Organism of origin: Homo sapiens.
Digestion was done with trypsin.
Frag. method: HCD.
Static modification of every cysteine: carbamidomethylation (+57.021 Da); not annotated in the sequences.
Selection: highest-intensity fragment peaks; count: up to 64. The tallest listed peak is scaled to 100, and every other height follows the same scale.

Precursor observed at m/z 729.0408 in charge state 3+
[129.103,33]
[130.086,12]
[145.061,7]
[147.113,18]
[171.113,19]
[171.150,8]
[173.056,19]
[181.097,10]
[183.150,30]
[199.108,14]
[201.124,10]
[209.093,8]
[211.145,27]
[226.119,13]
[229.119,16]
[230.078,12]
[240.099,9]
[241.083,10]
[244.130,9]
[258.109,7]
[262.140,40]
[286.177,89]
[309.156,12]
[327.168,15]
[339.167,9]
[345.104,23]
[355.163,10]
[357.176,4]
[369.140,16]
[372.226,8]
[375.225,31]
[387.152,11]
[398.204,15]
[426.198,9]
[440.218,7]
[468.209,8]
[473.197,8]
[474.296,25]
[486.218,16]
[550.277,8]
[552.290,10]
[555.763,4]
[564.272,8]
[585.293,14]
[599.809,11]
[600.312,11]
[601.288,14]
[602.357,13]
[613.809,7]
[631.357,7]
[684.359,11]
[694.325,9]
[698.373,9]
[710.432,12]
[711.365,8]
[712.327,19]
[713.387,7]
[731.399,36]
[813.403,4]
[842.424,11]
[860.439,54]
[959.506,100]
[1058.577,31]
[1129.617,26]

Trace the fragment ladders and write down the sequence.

Given a precursor m/z of 729.0408 and a charge of 3+, the neutral mass equals 2184.101 Da.

y series | from C-terminus | start H2O + H+ (19.018):
y1 147.113: +128.095 = K
y2 262.140: +115.027 = D
y3 375.225: +113.085 = L/I
y4 474.296: +99.071 = V
y5 602.357: +128.061 = Q
y6 731.399: +129.042 = E
y7 860.439: +129.040 = E
y8 959.506: +99.067 = V
y9 1058.577: +99.071 = V
y10 1129.617: +71.040 = A
Spacing between the final y ion and MH+: 1055.49 = a gap that this step does not resolve

We read the b series from the N-terminus, starting from a proton (1.007):
b2 173.056: +172.049 = a gap that could be D + G
b3 230.078: +57.022 = G
b4 345.104: +115.026 = D
b5 473.197: +128.093 = K
b6 601.288: +128.091 = K

b 601.288 plus y 1129.617 differs from the neutral mass plus two protons by 455.21 = a gap that this step does not resolve

Together the steps give (172.049 Da)GDKK(455.21 Da)AVVEEQVLDK, with each open stretch written as its mass. I and L are not distinguished.

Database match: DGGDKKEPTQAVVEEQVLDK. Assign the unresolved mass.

The gap of 172.049 is DG, calculated 172.048.
The gap of 455.21 is EPTQ, calculated 455.202.
Its calculated mass is 2184.091 Da, and the precursor gives 2184.101.

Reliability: near certain
Assigned peaks: y1 = 147.113, y2 = 262.140, y3 = 375.225, y4 = 474.296, y5 = 602.357, y6 = 731.399, y7 = 860.439, y8 = 959.506, y9 = 1058.577, y10 = 1129.617, b2 = 173.056, b3 = 230.078, b4 = 345.104, b5 = 473.197, b6 = 601.288, b11^2 = 564.272, b12^2 = 613.809, y1-H2O = 129.103, y1-NH3 = 130.086, y2-H2O = 244.130, y6-H2O = 713.387, y7-H2O = 842.424, b7-H2O = 712.327, b11-NH3^2 = 555.763, a2 = 145.061, int AV = 171.113, int PT-H2O = 181.097, int PT = 199.108, int VE-CO = 201.124, int VE = 229.119, int EQ-H2O = 240.099, int EQ = 258.109, int PTQ-H2O = 309.156, int PTQ = 327.168, int EQV-H2O = 339.167, int EQV = 357.176, int EEQ-H2O = 369.140, int DKK = 372.226, int EEQ = 387.152, int PTQA = 398.204, int VEEQ = 486.218